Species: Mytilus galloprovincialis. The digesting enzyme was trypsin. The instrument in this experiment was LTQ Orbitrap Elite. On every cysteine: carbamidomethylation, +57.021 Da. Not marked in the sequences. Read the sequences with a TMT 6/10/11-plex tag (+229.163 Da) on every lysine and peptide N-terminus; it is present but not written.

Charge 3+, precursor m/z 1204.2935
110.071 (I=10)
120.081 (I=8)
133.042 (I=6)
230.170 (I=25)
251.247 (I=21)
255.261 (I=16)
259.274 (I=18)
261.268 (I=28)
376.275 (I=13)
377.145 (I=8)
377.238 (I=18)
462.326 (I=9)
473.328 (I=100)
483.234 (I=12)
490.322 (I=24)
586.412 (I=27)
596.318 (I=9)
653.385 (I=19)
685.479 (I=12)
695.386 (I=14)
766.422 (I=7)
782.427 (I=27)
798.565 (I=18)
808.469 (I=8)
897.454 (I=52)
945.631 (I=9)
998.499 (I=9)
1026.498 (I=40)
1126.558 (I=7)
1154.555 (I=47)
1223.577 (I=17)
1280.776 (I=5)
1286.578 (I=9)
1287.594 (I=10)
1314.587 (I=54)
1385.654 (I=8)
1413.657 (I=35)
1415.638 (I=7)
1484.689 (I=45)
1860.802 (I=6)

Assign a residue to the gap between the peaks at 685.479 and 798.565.
Observed 113.086, residue mass 113.084, matched to leucine or isoleucine (L/I).

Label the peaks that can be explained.
473.328 -> y2; 1314.587 -> b8; 897.454 -> b5; 1154.555 -> b7; 1484.689 -> b10; 1026.498 -> b6; 1413.657 -> b9; 782.427 -> b4; 586.412 -> y3; 230.170 -> tag ion; 490.322 -> b2; 653.385 -> b3; 377.238 -> b1; 798.565 -> y5; 695.386 -> int(PTHFLV); 376.275 -> y1; 685.479 -> y4; 483.234 -> int(PTHF); 110.071 -> immonium H; 945.631 -> y6; 596.318 -> int(PTHFL); 462.326 -> a2; 998.499 -> a6; 377.145 -> int(FND); 120.081 -> immonium F; 1385.654 -> a9; 1126.558 -> a7; 133.042 -> immonium C(cam)

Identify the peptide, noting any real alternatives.
FIYEDEQCVAFNDISAQAPTHFLVIPK
How sure: 99%

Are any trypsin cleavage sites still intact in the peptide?
It has none.

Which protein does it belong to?
Histidine triad (HIT) family protein (MGAL_10B094417, A0A8B6C7Q3), residues 31 to 57 (other genes whose proteins hold it: 1).

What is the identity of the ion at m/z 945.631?
mz=945.631; ion=y6; description=the last 6 residues (FLVIPK), charge 1+